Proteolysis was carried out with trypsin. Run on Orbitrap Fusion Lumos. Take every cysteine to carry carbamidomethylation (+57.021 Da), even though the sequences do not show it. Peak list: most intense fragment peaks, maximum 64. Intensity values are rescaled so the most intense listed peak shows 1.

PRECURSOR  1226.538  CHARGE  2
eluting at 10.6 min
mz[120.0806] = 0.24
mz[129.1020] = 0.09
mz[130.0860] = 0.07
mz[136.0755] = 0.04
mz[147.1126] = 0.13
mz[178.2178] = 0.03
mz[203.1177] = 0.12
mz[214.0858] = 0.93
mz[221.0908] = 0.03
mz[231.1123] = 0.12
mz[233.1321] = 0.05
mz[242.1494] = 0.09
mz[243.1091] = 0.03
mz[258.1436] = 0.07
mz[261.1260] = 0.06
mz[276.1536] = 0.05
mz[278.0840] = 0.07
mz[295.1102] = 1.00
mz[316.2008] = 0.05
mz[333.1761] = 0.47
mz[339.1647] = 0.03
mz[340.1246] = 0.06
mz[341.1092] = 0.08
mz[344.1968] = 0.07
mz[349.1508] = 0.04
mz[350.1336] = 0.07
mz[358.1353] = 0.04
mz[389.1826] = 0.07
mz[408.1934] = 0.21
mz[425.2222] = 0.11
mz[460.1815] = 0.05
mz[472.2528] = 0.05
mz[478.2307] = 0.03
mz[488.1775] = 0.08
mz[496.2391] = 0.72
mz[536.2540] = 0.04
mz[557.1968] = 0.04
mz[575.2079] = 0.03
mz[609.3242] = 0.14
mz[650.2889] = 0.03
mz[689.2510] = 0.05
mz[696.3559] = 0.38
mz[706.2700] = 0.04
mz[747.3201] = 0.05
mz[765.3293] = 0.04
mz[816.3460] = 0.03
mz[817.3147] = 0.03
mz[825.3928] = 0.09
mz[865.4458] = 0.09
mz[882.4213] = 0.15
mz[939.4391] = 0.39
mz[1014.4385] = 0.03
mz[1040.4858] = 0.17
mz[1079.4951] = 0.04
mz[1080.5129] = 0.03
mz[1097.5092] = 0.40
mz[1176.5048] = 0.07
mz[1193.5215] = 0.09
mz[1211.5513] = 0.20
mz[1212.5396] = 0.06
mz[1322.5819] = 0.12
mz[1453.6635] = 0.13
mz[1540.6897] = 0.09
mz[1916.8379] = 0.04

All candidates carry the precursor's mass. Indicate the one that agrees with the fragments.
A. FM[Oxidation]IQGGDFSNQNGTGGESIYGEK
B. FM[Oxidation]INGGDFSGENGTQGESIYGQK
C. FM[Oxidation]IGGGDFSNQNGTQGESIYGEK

A = FM[Oxidation]IQGGDFSNQNGTGGESIYGEK. Ion types: b and y; matched: 21 for A, 4 for B and 11 for C.

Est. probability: 0.99
Ions assigned:
mz,ion
120.0806,Imm-F
129.1020,y1-18
130.0860,y1-17
136.0755,Imm-Y
147.1126,y1
221.0908,int(YG)
231.1123,b2-64
233.1321,int(M[Oxidation]I-28)
242.1494,int(IQ)
243.1091,int(NQ)
258.1436,y2-18
261.1260,int(M[Oxidation]I)
276.1536,y2
295.1102,b2
333.1761,y3
344.1968,b3-64
349.1508,int(FSN)
350.1336,int(DFS)
358.1353,int(QGGD)
389.1826,int(M[Oxidation]IQ)
408.1934,b3
472.2528,b4-64
478.2307,y4-18
496.2391,y4
536.2540,b4
609.3242,y5
650.2889,b6
696.3559,y6
747.3201,b7-18
765.3293,b7
825.3928,y7
882.4213,y8
939.4391,y9
1014.4385,y20-17(2+)
1040.4858,y10
1079.4951,y21(2+)
1097.5092,y11
1211.5513,y12
1322.5819,y13-17
1453.6635,y14
1540.6897,y15
1916.8379,y19